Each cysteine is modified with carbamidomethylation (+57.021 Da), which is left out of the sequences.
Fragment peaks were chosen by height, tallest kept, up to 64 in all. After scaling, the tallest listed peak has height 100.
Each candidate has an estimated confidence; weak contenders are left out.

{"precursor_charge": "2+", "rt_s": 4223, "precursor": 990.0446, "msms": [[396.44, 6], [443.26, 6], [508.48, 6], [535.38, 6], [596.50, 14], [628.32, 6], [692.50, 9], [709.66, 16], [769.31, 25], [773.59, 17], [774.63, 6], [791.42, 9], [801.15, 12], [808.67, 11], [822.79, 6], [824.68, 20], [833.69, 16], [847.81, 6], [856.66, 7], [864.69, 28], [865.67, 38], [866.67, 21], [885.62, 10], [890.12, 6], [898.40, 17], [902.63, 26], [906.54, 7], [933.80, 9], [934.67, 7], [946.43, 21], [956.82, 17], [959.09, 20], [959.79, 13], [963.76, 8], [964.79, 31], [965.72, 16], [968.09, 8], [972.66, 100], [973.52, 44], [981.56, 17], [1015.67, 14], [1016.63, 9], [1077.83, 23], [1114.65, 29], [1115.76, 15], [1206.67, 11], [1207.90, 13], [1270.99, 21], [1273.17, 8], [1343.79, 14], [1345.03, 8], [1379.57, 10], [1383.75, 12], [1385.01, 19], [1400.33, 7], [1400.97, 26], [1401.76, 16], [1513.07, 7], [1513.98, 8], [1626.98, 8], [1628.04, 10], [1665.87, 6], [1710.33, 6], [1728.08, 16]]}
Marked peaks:
ion	m/z
y8	865.67
y9	964.79
b10	1114.65
b16++	864.69
y13	1400.97
b8	902.63
y14++	769.31
y10	1077.83
y8 M+1	866.67
b12	1270.99
y15-H2O++	824.68
y16++	898.40
b7	773.59
y6	709.66
y15++	833.69
b16	1728.08
y9 M+1	965.72
b10 M+1	1115.76
y12	1343.79
b9	1015.67
y5	596.50
y7	808.67
b8-NH3	885.62
y17++	933.80
b9 M+1	1016.63
b15	1626.98
b14 M+1	1513.98
b14	1513.07
b7 M+1	774.63
b4	443.26
b9++	508.48
Proposed peptides:
1. LAEEK[+8.0142]GHEIVGVIENTPK[+8.0142] (very high, 99%)
Formula: C74[13C]12H143N19[15N]4O29; Calculated monoisotopic mass: 1978.0706 Da; Bonds covered: 16 of 17; Source protein: 4-hydroxy-tetrahydrodipicolinate reductase (dapB, A6QGU7); Organism: Staphylococcus aureus; Residues whose order the peaks leave open: P17-K18

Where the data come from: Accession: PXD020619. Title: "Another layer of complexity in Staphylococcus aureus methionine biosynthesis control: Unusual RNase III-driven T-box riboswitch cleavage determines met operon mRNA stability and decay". Derived from Staphylococcus aureus subsp. aureus str. Newman. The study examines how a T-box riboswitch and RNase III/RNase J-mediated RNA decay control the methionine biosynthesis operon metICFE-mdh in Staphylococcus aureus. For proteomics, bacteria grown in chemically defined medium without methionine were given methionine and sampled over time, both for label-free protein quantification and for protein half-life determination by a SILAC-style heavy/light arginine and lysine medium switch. The peptides come from proteins digested with trypsin. The data were collected using CID fragmentation. Fragment masses are of low resolution, good to about 0.5 m/z.